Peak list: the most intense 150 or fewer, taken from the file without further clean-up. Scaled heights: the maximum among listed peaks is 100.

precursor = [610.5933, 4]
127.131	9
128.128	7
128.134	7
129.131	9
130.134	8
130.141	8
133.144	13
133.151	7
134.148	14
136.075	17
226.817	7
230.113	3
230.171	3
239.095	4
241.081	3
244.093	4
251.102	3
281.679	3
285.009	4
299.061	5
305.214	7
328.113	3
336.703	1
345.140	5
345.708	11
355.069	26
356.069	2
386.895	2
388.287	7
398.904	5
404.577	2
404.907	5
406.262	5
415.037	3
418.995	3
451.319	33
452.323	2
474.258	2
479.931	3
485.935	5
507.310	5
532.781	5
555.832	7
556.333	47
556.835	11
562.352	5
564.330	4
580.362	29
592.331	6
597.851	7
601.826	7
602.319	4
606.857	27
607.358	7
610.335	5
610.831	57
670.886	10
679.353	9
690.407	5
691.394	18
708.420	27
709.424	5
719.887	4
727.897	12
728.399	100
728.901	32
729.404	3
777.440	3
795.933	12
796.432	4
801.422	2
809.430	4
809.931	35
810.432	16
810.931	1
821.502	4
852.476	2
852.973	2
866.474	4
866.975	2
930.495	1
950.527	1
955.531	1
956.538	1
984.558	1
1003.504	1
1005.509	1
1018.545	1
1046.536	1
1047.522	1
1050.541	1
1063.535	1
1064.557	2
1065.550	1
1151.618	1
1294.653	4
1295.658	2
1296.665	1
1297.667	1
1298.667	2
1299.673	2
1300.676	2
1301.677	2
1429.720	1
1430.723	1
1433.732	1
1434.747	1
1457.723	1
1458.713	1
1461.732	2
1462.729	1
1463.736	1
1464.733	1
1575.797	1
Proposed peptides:
#1 (+304.21)-TTGDK(+304.21)TQDYIQEK(+304.21) [confident]
Mods: a TMTpro tag on the N-terminus, a TMTpro tag on K5 and a TMTpro tag on K13; Formula: C88[13C]21H178N20[15N]6O35; Matched intensity: 70%; Bond coverage: 12 of 12; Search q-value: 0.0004; Stretches of unproven order: none
Fragment annotation: 127.131 = reporter, 128.128 = reporter, 128.134 = reporter, 129.131 = reporter, 130.134 = reporter, 130.141 = reporter, 133.144 = reporter, 133.151 = reporter, 134.148 = reporter, 136.075 = Y immonium, 230.113 = int. TQ, 244.093 = int. QD, 281.679 = y2-H2O++, 305.214 = tag ion, 345.140 = int. TQD, 345.708 = y3-H2O++, 406.262 = b1, 451.319 = y1, 452.323 = y1 13C, 507.310 = b2, 556.333 = b5++, 556.835 = b5++ 13C, 562.352 = y2-H2O, 564.330 = b3, 580.362 = y2, 597.851 = b6-H2O++, 606.857 = b6++, 607.358 = b6++ 13C, 670.886 = b7++, 679.353 = b4, 690.407 = y3-H2O, 691.394 = y3-NH3, 708.420 = y3, 709.424 = y3 13C, 719.887 = b8-NH3++, 728.399 = b8++, 728.901 = b8++ 13C, 729.404 = b8++ 13C2, 777.440 = int. DK(+304.21)TQ, 801.422 = b9-NH3++, 809.931 = b9++, 810.432 = b9++ 13C, 810.931 = b9++ 13C2, 821.502 = y4, 866.474 = b10++, 866.975 = b10++ 13C, 930.495 = b11++, 984.558 = y5

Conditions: The sample was sourced from Bdellovibrio bacteriovorus HD100. Conditions of this sample: strain: HD100 and K-12 MG1655; material: cell pellet; genotype: wild type; medium: Ca/HEPES buffer. The sample was digested using trypsin. For these measurements the instrument was Orbitrap Fusion Lumos.